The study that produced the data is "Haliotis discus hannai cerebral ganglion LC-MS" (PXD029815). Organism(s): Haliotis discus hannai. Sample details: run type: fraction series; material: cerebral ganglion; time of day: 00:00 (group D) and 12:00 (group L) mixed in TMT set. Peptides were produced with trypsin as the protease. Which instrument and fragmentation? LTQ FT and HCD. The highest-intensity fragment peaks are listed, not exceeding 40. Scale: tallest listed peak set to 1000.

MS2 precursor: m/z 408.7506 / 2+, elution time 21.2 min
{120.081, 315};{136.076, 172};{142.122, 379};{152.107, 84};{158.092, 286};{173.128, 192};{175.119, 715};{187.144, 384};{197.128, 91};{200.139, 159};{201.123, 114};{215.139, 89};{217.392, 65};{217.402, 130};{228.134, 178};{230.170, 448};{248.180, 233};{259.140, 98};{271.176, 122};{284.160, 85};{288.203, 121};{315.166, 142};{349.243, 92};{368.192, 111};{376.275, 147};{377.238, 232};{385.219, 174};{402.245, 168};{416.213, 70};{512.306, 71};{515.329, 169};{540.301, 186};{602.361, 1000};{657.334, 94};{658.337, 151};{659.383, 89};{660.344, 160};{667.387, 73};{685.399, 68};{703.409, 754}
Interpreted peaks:
- y1-NH3, 158.092
- internal SL-CO, 173.128
- y1, 175.119
- a2, 187.144
- b2-H2O, 197.128
- internal LN-CO, 200.139
- internal SL, 201.123
- b2, 215.139
- internal LN, 228.134
- y2-NH3, 271.176
- b3-H2O, 284.160
- y2, 288.203
- internal SLN, 315.166
- y3-NH3, 385.219
- y3, 402.245
- internal TSLN, 416.213
- y4, 515.329
- y5, 602.361
- y6-H2O, 685.399
- y6, 703.409
First choice: ITSLNLR
Match confidence: 99%
Calculated mass: 815.4865 Da
Precursor error: +0.2 ppm
Share of listed intensity explained: 60%
Bonds covered: 6 of 6
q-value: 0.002
Protein: Acetylcholine binding protein 2 (B3SNJ8)
Residues the ladder does not order: none